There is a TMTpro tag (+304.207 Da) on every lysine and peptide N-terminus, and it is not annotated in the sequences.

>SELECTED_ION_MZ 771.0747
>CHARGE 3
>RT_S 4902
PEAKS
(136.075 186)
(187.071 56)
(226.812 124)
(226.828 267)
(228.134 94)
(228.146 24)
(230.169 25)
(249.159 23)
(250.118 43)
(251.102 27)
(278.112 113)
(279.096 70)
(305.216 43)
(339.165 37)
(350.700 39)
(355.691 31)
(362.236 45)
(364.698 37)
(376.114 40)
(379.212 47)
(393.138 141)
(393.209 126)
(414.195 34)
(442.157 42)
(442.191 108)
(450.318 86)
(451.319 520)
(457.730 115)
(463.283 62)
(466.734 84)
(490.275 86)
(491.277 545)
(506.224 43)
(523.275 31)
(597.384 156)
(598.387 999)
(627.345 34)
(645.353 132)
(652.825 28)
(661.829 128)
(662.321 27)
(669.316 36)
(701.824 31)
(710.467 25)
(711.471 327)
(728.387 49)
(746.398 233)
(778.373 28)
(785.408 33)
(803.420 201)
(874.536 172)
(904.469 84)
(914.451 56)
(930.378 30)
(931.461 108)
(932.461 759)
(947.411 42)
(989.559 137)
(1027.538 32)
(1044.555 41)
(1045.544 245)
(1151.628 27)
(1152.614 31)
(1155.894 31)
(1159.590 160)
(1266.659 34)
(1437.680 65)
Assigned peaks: 136.075 (imm. Y), 187.071 (internal GE), 228.134 (internal IN), 250.118 (internal NY-CO), 251.102 (internal YD-CO), 278.112 (internal NY), 279.096 (internal YD), 305.216 (whole tag), 362.236 (b1), 393.138 (internal NYD), 414.195 (internal GEIN), 442.157 (internal YDY), 442.191 (internal PGTGE), 451.319 (y1), 463.283 (a2), 491.277 (b2), 506.224 (internal INYD), 598.387 (y2), 627.345 (b4-H2O), 645.353 (b4), 711.471 (y3), 728.387 (b5-H2O), 746.398 (b5), 785.408 (b6-H2O), 803.420 (b6), 874.536 (y4), 904.469 (a7), 914.451 (b7-H2O), 932.461 (b7), 989.559 (y5), 1027.538 (b8-H2O), 1045.544 (b8), 1152.614 (y6), 1159.590 (b9), 1266.659 (y7), 1437.680 (b11)
Putative peptide: GEPGTGEINYDYLFK (confident, 99%)
Elemental formula: C94[13C]14H161N19[15N]4O32
Calculated monoisotopic mass: 2310.2029 Da
Share of listed intensity explained: 75%
Backbone bonds with an ion: 13 of 14
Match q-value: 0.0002
Measured neutral mass: 2310.202 Da
Stretches of unproven order: P3-G4

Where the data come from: Proteolytic enzyme: trypsin. Mass spectrometer used: Orbitrap Fusion Lumos.